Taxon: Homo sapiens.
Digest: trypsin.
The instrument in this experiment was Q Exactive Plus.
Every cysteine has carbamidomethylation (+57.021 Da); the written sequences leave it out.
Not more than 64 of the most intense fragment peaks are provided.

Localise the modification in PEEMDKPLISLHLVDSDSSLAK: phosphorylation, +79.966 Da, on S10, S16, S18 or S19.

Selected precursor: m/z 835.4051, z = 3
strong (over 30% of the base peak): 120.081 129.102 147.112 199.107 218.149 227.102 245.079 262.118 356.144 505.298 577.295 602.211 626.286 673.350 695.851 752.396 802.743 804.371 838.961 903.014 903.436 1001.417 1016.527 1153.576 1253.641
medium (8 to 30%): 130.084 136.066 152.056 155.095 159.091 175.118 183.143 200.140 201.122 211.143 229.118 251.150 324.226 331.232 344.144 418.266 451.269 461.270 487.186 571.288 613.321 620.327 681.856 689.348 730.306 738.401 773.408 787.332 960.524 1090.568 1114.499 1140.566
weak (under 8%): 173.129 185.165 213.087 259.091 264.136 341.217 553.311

y5 at 505.298 and y6 at 620.327: consistent with S16, not with S18. The fragment evidence, y4 at 418.266, y5 at 505.298 and y6 at 620.327, agrees with S16 but not with S19. It is S16, and not S10, that fits b12^2 at 695.851, b13^2 at 752.396 and b11 at 1253.641. The position is S16, as in PEEMDKPLISLHLVDS[Phospho]DSSLAK.

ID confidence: very high
Peak identities: b12^2 695.851 | y9-H3PO4 903.436 | b3 356.144 | y10-H3PO4 1016.527 | b2 227.102 | y1-H2O 129.102 | a2 199.107 | y8-H3PO4 804.371 | prec-H3PO4^3 802.743 | y16-H3PO4^2 838.961 | b5 602.211 | y2 218.149 | y1 147.112 | y11-H3PO4 1153.576 | y5 505.298 | b13^2 752.396 | b11 1253.641 | y9 1001.417 | y11-H3PO4^2 577.295 | y17-H3PO4^2 903.014 | y11^2 626.286 | b4 487.186 | y1-NH3 130.084 | b6 730.306 | int PL 211.143 | y10 1114.499 | y6 620.327 | y20-H3PO4^2 1090.568 | int LH 251.150 | y2-H2O 200.140 | y18-H3PO4^2 960.524 | y7-H3PO4 689.348 | b10 1140.566 | y7 787.332 | y3 331.232 | y4 418.266 | y2-NH3 201.122 | int PLI 324.226 | int EE 259.091